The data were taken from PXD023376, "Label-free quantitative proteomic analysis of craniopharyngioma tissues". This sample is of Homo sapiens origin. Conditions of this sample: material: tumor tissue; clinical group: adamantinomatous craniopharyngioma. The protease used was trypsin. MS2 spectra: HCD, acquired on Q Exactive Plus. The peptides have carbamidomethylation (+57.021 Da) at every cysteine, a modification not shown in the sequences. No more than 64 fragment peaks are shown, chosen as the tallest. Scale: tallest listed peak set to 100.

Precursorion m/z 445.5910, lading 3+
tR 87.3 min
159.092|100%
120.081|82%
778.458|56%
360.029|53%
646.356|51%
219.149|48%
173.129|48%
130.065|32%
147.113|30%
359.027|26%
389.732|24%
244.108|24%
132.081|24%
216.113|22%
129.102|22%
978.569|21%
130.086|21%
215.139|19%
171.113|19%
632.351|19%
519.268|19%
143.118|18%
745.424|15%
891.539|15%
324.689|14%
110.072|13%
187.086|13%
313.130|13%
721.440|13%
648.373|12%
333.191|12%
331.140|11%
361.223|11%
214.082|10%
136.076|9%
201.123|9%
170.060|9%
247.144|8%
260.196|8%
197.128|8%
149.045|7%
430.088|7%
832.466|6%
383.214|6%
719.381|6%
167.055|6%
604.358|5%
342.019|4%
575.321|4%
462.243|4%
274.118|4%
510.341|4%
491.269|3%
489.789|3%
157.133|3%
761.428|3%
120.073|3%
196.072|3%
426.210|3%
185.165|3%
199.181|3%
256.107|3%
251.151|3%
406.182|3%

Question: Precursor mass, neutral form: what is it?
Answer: In daltons, 1333.751, from (m/z − 1.00728) × 3.

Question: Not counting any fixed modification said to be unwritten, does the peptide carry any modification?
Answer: No modifications to list.

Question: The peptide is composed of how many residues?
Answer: Length: 12 residues.

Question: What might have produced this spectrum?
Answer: LGWSIGPNHLIK (prob. 99%)

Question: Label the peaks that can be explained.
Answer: 159.092 (imm. W); 778.458 (y7); 147.113 (y1); 389.732 (y7^2); 129.102 (y1-H2O); 978.569 (y9); 130.086 (y1-NH3); 171.113 (b2); 143.118 (a2); 891.539 (y8); 110.072 (imm. H); 313.130 (internal GWS-H2O); 721.440 (y6); 331.140 (internal GWS); 361.223 (y6^2); 260.196 (y2); 462.243 (internal PNHL); 510.341 (y4); 489.789 (y9^2); 761.428 (y7-NH3); 426.210 (b4-H2O); 406.182 (internal GPNH)

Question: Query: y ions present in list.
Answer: y1, y2, y4, y6, y7, y8 and y9.

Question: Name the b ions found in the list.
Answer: b2.

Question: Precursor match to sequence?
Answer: Referenced to the computed m/z of 445.5908, the error is +0.4 ppm.

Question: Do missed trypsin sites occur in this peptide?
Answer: Missed sites: 0.